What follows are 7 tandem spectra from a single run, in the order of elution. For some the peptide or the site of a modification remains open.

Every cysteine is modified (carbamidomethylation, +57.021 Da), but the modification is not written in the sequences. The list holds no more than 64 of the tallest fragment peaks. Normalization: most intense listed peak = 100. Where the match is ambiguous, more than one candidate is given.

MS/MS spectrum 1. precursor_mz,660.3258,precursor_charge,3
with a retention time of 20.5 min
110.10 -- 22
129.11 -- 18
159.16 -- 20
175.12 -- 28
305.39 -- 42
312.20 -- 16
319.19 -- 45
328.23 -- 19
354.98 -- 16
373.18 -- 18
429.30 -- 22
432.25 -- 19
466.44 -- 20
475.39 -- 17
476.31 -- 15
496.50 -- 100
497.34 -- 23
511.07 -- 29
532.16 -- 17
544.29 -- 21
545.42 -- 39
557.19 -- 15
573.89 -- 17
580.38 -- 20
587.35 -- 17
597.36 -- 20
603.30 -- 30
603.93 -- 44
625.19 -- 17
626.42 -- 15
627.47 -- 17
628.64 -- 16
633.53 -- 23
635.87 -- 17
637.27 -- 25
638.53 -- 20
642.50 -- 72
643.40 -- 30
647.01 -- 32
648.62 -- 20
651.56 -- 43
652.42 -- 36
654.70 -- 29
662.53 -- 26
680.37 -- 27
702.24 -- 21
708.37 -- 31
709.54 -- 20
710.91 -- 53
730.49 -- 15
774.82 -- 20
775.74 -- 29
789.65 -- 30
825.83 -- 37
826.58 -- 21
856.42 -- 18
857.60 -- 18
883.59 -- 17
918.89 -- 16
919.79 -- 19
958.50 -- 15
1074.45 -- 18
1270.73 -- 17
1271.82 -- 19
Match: RNQTHAPSGAFADELHAR picked at isotope +1, 0.60
Annotated peaks:
110.10 -- 22 Imm-H
129.11 -- 18 a1
159.16 -- 20 none
175.12 -- 28 y1
305.39 -- 42 none
312.20 -- 16 none
319.19 -- 45 b5 2+
328.23 -- 19 none
354.98 -- 16 b6 2+
373.18 -- 18 none
429.30 -- 22 none
432.25 -- 19 none
466.44 -- 20 b9-H2O 2+
475.39 -- 17 b9 2+
476.31 -- 15 none
496.50 -- 100 y4
497.34 -- 23 y4 M+1
511.07 -- 29 b10 2+
532.16 -- 17 none
544.29 -- 21 none
545.42 -- 39 none
557.19 -- 15 none
573.89 -- 17 none
580.38 -- 20 none
587.35 -- 17 y11 2+
597.36 -- 20 none
603.30 -- 30 none
603.93 -- 44 none
625.19 -- 17 y5
626.42 -- 15 none
627.47 -- 17 none
628.64 -- 16 none
633.53 -- 23 none
635.87 -- 17 y12 2+
637.27 -- 25 b5
638.53 -- 20 none
642.50 -- 72 none
643.40 -- 30 none
647.01 -- 32 none
648.62 -- 20 none
651.56 -- 43 none
652.42 -- 36 none
654.70 -- 29 none
662.53 -- 26 y13-H2O 2+
680.37 -- 27 a6
702.24 -- 21 none
708.37 -- 31 b6
709.54 -- 20 none
710.91 -- 53 none
730.49 -- 15 none
774.82 -- 20 none
775.74 -- 29 none
789.65 -- 30 none
825.83 -- 37 none
826.58 -- 21 none
856.42 -- 18 none
857.60 -- 18 none
883.59 -- 17 none
918.89 -- 16 none
919.79 -- 19 none
958.50 -- 15 y8
1074.45 -- 18 none
1270.73 -- 17 y12
1271.82 -- 19 none

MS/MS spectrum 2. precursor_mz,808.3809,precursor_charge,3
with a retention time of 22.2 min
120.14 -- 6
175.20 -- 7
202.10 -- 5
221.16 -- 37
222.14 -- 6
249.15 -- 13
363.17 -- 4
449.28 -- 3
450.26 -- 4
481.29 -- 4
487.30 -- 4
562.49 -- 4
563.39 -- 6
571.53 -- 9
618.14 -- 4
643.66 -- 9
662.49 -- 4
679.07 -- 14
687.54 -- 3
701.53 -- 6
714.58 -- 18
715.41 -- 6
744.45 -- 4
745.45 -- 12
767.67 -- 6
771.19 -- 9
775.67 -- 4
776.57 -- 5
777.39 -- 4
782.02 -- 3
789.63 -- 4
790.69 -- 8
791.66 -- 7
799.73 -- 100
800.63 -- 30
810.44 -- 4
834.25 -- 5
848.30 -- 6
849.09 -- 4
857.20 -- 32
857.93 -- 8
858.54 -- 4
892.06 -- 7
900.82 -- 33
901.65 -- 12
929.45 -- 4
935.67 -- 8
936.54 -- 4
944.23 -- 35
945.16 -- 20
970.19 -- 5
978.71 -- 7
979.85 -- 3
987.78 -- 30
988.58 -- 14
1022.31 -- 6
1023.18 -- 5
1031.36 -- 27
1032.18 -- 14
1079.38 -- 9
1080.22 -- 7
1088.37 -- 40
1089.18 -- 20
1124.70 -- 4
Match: TFNSSSSNGLAAGSPGQN(deam)QQTGRR, 0.60; alternatively TFNSSSSN(deam)GLAAGSPGQNQQTGRR, 0.15; alternatively TFNSSSSNGLAAGSPGQNQQ(deam)TGRR, 0.05; alternatively TFNSSSSNGLAAGSPGQ(deam)NQQTGRR, 0.05
Same sequence; the site is what is uncertain.
Protein: RNA helicase (DDX3X, A0A125YSI7) | Taxon: Toxoplasma gondii
Annotated peaks for the first candidate:
120.14 -- 6 Imm-F
175.20 -- 7 y1
202.10 -- 5 none
221.16 -- 37 a2
222.14 -- 6 none
249.15 -- 13 b2
363.17 -- 4 b3
449.28 -- 3 none
450.26 -- 4 b4
481.29 -- 4 none
487.30 -- 4 none
562.49 -- 4 none
563.39 -- 6 none
571.53 -- 9 none
618.14 -- 4 none
643.66 -- 9 y12 2+
662.49 -- 4 none
679.07 -- 14 y13 2+
687.54 -- 3 none
701.53 -- 6 none
714.58 -- 18 none
715.41 -- 6 none
744.45 -- 4 none
745.45 -- 12 y6
767.67 -- 6 none
771.19 -- 9 y15 2+
775.67 -- 4 none
776.57 -- 5 none
777.39 -- 4 none
782.02 -- 3 none
789.63 -- 4 none
790.69 -- 8 none
791.66 -- 7 none
799.73 -- 100 y16 2+
800.63 -- 30 none
810.44 -- 4 none
834.25 -- 5 none
848.30 -- 6 none
849.09 -- 4 none
857.20 -- 32 y17 2+
857.93 -- 8 none
858.54 -- 4 none
892.06 -- 7 none
900.82 -- 33 y18 2+
901.65 -- 12 none
929.45 -- 4 none
935.67 -- 8 none
936.54 -- 4 none
944.23 -- 35 y19 2+
945.16 -- 20 none
970.19 -- 5 none
978.71 -- 7 none
979.85 -- 3 none
987.78 -- 30 y20 2+
988.58 -- 14 none
1022.31 -- 6 none
1023.18 -- 5 none
1031.36 -- 27 y21 2+
1032.18 -- 14 none
1079.38 -- 9 y22-H2O 2+ or y22-NH3 2+
1080.22 -- 7 none
1088.37 -- 40 y22 2+
1089.18 -- 20 none
1124.70 -- 4 none

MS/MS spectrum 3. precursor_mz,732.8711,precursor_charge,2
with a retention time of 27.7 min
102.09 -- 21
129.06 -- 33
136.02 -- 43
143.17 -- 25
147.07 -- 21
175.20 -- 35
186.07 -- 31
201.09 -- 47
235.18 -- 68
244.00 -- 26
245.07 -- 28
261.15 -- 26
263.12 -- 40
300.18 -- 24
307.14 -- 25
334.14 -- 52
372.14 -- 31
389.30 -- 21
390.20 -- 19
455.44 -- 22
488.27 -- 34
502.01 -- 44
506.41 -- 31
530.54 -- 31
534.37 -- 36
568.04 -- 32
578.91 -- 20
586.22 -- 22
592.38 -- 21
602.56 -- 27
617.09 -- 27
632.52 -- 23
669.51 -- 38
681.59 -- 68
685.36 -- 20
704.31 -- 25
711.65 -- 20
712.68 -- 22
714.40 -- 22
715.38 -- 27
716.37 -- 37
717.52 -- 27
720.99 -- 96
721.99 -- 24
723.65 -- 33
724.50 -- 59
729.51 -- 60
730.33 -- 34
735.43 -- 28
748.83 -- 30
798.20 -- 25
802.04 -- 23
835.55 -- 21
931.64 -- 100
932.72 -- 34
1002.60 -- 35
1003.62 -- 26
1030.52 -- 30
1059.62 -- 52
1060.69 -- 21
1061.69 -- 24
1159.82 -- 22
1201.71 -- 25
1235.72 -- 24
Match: YVAAGPGQQSVQMK picked at isotope +1, 0.85
Theoretical neutral mass: 1462.7238 Da | Protein: Uncharacterized protein (TGME49_226990, S8EXS4) | Taxon: Toxoplasma gondii
Annotated peaks:
102.09 -- 21 none
129.06 -- 33 y1-H2O
136.02 -- 43 none
143.17 -- 25 none
147.07 -- 21 y1
175.20 -- 35 none
186.07 -- 31 none
201.09 -- 47 none
235.18 -- 68 a2
244.00 -- 26 none
245.07 -- 28 b2-H2O
261.15 -- 26 y2-NH3
263.12 -- 40 b2
300.18 -- 24 none
307.14 -- 25 none
334.14 -- 52 b3
372.14 -- 31 none
389.30 -- 21 y3-NH3
390.20 -- 19 none
455.44 -- 22 none
488.27 -- 34 none
502.01 -- 44 y9 2+
506.41 -- 31 none
530.54 -- 31 y10 2+
534.37 -- 36 none
568.04 -- 32 none
578.91 -- 20 none
586.22 -- 22 none
592.38 -- 21 y5
602.56 -- 27 none
617.09 -- 27 none
632.52 -- 23 none
669.51 -- 38 none
681.59 -- 68 none
685.36 -- 20 none
704.31 -- 25 none
711.65 -- 20 none
712.68 -- 22 none
714.40 -- 22 none
715.38 -- 27 none
716.37 -- 37 none
717.52 -- 27 none
720.99 -- 96 none
721.99 -- 24 none
723.65 -- 33 parent-H2O 2+
724.50 -- 59 none
729.51 -- 60 none
730.33 -- 34 none
735.43 -- 28 none
748.83 -- 30 none
798.20 -- 25 none
802.04 -- 23 none
835.55 -- 21 none
931.64 -- 100 none
932.72 -- 34 none
1002.60 -- 35 y9
1003.62 -- 26 y9 M+1
1030.52 -- 30 a11
1059.62 -- 52 y10
1060.69 -- 21 y10 M+1
1061.69 -- 24 none
1159.82 -- 22 none
1201.71 -- 25 y12
1235.72 -- 24 none

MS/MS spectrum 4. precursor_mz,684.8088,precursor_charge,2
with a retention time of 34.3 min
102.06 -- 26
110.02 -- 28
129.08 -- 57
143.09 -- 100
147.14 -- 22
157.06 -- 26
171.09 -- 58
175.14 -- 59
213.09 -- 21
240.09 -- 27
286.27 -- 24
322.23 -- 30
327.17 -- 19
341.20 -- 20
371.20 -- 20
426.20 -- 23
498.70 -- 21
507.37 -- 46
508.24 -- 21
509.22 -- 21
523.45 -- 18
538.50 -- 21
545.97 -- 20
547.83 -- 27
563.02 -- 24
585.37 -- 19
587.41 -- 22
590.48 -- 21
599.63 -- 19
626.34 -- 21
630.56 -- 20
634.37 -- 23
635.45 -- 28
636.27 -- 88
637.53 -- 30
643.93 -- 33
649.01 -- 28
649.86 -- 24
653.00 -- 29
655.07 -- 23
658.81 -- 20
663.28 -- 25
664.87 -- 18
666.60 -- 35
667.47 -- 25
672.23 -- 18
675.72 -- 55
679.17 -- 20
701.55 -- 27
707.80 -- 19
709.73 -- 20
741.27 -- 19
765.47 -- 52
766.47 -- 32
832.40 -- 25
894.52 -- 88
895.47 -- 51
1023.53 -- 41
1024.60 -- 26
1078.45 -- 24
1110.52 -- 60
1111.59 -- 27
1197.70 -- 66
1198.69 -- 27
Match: GLSSEEEENAFR picked at isotope +1, 0.99
Theoretical neutral mass: 1366.6001 Da | Protein: ABC transporter, ATP-binding domain-containing protein (TGME49_226790, S8GFG0) | Taxon: Toxoplasma gondii
Annotated peaks:
102.06 -- 26 none
110.02 -- 28 none
129.08 -- 57 none
143.09 -- 100 a2
147.14 -- 22 none
157.06 -- 26 none
171.09 -- 58 b2
175.14 -- 59 y1
213.09 -- 21 none
240.09 -- 27 none
286.27 -- 24 none
322.23 -- 30 y2
327.17 -- 19 b4-H2O
341.20 -- 20 none
371.20 -- 20 none
426.20 -- 23 none
498.70 -- 21 none
507.37 -- 46 y4
508.24 -- 21 y4 M+1
509.22 -- 21 none
523.45 -- 18 none
538.50 -- 21 none
545.97 -- 20 none
547.83 -- 27 none
563.02 -- 24 none
585.37 -- 19 b6-H2O
587.41 -- 22 none
590.48 -- 21 none
599.63 -- 19 none
626.34 -- 21 none
630.56 -- 20 none
634.37 -- 23 none
635.45 -- 28 none
636.27 -- 88 y5
637.53 -- 30 none
643.93 -- 33 none
649.01 -- 28 none
649.86 -- 24 none
653.00 -- 29 none
655.07 -- 23 none
658.81 -- 20 none
663.28 -- 25 none
664.87 -- 18 none
666.60 -- 35 none
667.47 -- 25 none
672.23 -- 18 none
675.72 -- 55 parent-H2O 2+
679.17 -- 20 none
701.55 -- 27 none
707.80 -- 19 none
709.73 -- 20 none
741.27 -- 19 none
765.47 -- 52 y6
766.47 -- 32 y6 M+1
832.40 -- 25 none
894.52 -- 88 y7
895.47 -- 51 y7 M+1
1023.53 -- 41 y8
1024.60 -- 26 y8 M+1
1078.45 -- 24 none
1110.52 -- 60 y9
1111.59 -- 27 y9 M+1
1197.70 -- 66 y10
1198.69 -- 27 y10 M+1

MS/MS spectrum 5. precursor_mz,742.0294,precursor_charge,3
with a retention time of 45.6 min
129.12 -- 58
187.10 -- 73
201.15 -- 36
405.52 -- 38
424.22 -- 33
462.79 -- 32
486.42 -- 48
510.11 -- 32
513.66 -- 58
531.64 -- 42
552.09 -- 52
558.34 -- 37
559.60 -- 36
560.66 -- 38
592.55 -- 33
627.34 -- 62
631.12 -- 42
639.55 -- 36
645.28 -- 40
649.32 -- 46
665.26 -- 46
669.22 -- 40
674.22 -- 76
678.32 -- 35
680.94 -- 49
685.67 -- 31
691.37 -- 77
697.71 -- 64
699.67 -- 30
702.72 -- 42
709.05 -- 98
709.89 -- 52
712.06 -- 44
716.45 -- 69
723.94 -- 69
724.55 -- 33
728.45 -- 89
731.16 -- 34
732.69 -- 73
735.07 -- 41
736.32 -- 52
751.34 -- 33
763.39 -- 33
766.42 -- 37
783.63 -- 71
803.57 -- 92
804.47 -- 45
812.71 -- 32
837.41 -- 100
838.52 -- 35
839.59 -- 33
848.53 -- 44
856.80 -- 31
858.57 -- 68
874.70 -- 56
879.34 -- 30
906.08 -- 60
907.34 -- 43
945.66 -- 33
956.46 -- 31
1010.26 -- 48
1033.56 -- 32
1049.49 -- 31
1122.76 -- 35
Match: SQSSSM(ox)AAAPVSASAASASAQALR picked at isotope +1, 0.90
Theoretical neutral mass: 2222.0597 Da | Protein: Uncharacterized protein (TGME49_253810, S8GT82) | Taxon: Toxoplasma gondii
Annotated peaks:
129.12 -- 58 none
187.10 -- 73 none
201.15 -- 36 none
405.52 -- 38 none
424.22 -- 33 none
462.79 -- 32 none
486.42 -- 48 none
510.11 -- 32 none
513.66 -- 58 none
531.64 -- 42 none
552.09 -- 52 none
558.34 -- 37 y5
559.60 -- 36 none
560.66 -- 38 none
592.55 -- 33 none
627.34 -- 62 none
631.12 -- 42 none
639.55 -- 36 none
645.28 -- 40 y6 or y14 2+
649.32 -- 46 none
665.26 -- 46 none
669.22 -- 40 none
674.22 -- 76 none
678.32 -- 35 none
680.94 -- 49 none
685.67 -- 31 none
691.37 -- 77 none
697.71 -- 64 none
699.67 -- 30 none
702.72 -- 42 none
709.05 -- 98 none
709.89 -- 52 none
712.06 -- 44 none
716.45 -- 69 y7
723.94 -- 69 none
724.55 -- 33 none
728.45 -- 89 none
731.16 -- 34 none
732.69 -- 73 none
735.07 -- 41 none
736.32 -- 52 none
751.34 -- 33 none
763.39 -- 33 none
766.42 -- 37 b8
783.63 -- 71 none
803.57 -- 92 y8
804.47 -- 45 y8 M+1
812.71 -- 32 none
837.41 -- 100 b9
838.52 -- 35 b9 M+1
839.59 -- 33 none
848.53 -- 44 none
856.80 -- 31 none
858.57 -- 68 none
874.70 -- 56 none
879.34 -- 30 none
906.08 -- 60 none
907.34 -- 43 none
945.66 -- 33 y10
956.46 -- 31 none
1010.26 -- 48 none
1033.56 -- 32 b11
1049.49 -- 31 none
1122.76 -- 35 none

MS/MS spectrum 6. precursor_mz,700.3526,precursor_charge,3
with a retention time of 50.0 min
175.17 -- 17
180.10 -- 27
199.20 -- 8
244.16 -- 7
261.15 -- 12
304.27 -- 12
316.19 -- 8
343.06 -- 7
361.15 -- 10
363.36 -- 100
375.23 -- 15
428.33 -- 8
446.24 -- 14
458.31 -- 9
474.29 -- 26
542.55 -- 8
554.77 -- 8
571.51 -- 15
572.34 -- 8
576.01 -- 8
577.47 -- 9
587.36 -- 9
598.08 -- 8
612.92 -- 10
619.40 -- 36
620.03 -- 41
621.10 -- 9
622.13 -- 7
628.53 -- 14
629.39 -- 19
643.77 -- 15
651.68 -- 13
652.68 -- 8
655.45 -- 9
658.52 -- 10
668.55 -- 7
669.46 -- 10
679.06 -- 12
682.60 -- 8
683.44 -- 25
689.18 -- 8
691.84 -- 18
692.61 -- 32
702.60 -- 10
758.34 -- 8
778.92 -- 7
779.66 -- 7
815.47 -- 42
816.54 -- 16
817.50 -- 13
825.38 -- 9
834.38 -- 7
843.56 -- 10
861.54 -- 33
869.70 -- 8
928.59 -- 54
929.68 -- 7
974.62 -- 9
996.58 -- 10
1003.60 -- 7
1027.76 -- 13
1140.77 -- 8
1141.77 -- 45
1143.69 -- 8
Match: ESDKDAAGSPPGGLSASLSPVR picked at isotope +1, 0.90
Theoretical neutral mass: 2097.0338 Da | Protein: Uncharacterized protein (TGRH88_044710, A0A7J6JZC8) | Taxon: Toxoplasma gondii
Annotated peaks:
175.17 -- 17 y1
180.10 -- 27 none
199.20 -- 8 b2-H2O
244.16 -- 7 none
261.15 -- 12 none
304.27 -- 12 a3
316.19 -- 8 none
343.06 -- 7 none
361.15 -- 10 none
363.36 -- 100 none
375.23 -- 15 none
428.33 -- 8 none
446.24 -- 14 none
458.31 -- 9 y4
474.29 -- 26 none
542.55 -- 8 none
554.77 -- 8 none
571.51 -- 15 y5
572.34 -- 8 none
576.01 -- 8 none
577.47 -- 9 none
587.36 -- 9 none
598.08 -- 8 none
612.92 -- 10 none
619.40 -- 36 y13 2+
620.03 -- 41 none
621.10 -- 9 none
622.13 -- 7 none
628.53 -- 14 none
629.39 -- 19 b6-NH3
643.77 -- 15 none
651.68 -- 13 none
652.68 -- 8 none
655.45 -- 9 none
658.52 -- 10 y6
668.55 -- 7 none
669.46 -- 10 none
679.06 -- 12 none
682.60 -- 8 y15-H2O 2+
683.44 -- 25 none
689.18 -- 8 none
691.84 -- 18 y15 2+
692.61 -- 32 none
702.60 -- 10 none
758.34 -- 8 none
778.92 -- 7 none
779.66 -- 7 none
815.47 -- 42 none
816.54 -- 16 none
817.50 -- 13 none
825.38 -- 9 none
834.38 -- 7 none
843.56 -- 10 none
861.54 -- 33 b9
869.70 -- 8 none
928.59 -- 54 none
929.68 -- 7 none
974.62 -- 9 none
996.58 -- 10 none
1003.60 -- 7 none
1027.76 -- 13 none
1140.77 -- 8 y12
1141.77 -- 45 none
1143.69 -- 8 none

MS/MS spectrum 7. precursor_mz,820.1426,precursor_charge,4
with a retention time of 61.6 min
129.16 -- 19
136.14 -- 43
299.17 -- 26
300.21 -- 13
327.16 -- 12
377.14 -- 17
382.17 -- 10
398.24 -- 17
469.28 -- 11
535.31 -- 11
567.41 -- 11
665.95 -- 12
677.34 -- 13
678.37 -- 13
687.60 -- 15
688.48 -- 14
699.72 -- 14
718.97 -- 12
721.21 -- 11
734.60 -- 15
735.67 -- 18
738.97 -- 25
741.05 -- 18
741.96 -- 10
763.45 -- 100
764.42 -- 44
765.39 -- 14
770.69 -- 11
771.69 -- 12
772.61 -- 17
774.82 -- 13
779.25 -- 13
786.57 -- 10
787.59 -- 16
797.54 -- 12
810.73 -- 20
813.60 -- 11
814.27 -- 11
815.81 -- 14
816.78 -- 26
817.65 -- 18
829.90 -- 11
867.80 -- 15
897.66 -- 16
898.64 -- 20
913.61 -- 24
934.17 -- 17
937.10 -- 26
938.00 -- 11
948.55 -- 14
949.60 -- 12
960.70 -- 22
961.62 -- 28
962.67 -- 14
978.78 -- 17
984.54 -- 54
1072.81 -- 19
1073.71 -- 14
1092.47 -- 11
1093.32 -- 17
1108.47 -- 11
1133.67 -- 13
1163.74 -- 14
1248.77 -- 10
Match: YYAAAHNLRPQQFAYAYDANGKPMSWSR picked at isotope +1, 0.90
Theoretical neutral mass: 3275.5359 Da | Protein: Uncharacterized protein (TGME49_266630, A0A125YLZ6) | Taxon: Toxoplasma gondii
Annotated peaks:
129.16 -- 19 none
136.14 -- 43 Imm-Y
299.17 -- 26 a2
300.21 -- 13 none
327.16 -- 12 b2
377.14 -- 17 none
382.17 -- 10 y6 2+
398.24 -- 17 b3
469.28 -- 11 b4
535.31 -- 11 y4
567.41 -- 11 none
665.95 -- 12 none
677.34 -- 13 b6
678.37 -- 13 none
687.60 -- 15 none
688.48 -- 14 none
699.72 -- 14 none
718.97 -- 12 none
721.21 -- 11 none
734.60 -- 15 none
735.67 -- 18 none
738.97 -- 25 none
741.05 -- 18 none
741.96 -- 10 none
763.45 -- 100 y6
764.42 -- 44 y6 M+1
765.39 -- 14 none
770.69 -- 11 none
771.69 -- 12 none
772.61 -- 17 none
774.82 -- 13 none
779.25 -- 13 none
786.57 -- 10 none
787.59 -- 16 none
797.54 -- 12 none
810.73 -- 20 none
813.60 -- 11 none
814.27 -- 11 none
815.81 -- 14 none
816.78 -- 26 b14 2+
817.65 -- 18 none
829.90 -- 11 none
867.80 -- 15 none
897.66 -- 16 none
898.64 -- 20 none
913.61 -- 24 none
934.17 -- 17 none
937.10 -- 26 y24 3+
938.00 -- 11 none
948.55 -- 14 y8
949.60 -- 12 none
960.70 -- 22 y25 3+
961.62 -- 28 none
962.67 -- 14 none
978.78 -- 17 none
984.54 -- 54 y26 3+
1072.81 -- 19 b18 2+
1073.71 -- 14 none
1092.47 -- 11 none
1093.32 -- 17 none
1108.47 -- 11 none
1133.67 -- 13 y10
1163.74 -- 14 none
1248.77 -- 10 y11 or b22-H2O 2+

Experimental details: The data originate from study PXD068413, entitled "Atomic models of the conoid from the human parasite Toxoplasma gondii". Sample organism: Toxoplasma gondii. Cryo-EM structures of the Toxoplasma gondii conoid complexes were determined and conoid proteins identified. Proteomics of isolated conoid preparations (gel-separated, pooled sections) supported protein identification; a single run is deposited. The proteins underwent trypsin digestion. The instrument used was Orbitrap Eclipse. Fragment tolerance: 0.5 m/z.